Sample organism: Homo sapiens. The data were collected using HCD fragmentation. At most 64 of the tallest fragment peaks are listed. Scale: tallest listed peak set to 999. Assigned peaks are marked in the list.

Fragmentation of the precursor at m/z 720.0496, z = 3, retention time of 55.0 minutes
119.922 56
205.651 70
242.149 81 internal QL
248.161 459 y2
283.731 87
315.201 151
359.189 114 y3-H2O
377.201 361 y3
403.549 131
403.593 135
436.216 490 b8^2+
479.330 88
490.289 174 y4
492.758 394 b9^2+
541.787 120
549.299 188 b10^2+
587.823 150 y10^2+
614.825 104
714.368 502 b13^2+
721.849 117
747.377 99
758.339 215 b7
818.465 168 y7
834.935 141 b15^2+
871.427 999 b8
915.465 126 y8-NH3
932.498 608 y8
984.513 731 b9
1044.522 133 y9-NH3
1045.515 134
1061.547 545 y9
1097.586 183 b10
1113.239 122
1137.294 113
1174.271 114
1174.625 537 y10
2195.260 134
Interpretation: (ac)-MGKEVGNLLLENSQLLETK (confident)
Mods: acetylation on the N-terminus
Mass error: -3.8 ppm
Explained intensity: 80%
From protein: C-Jun-amino-terminal kinase-interacting protein 3 (MAPK8IP3, Q9UPT6)
Protein positions: 416-434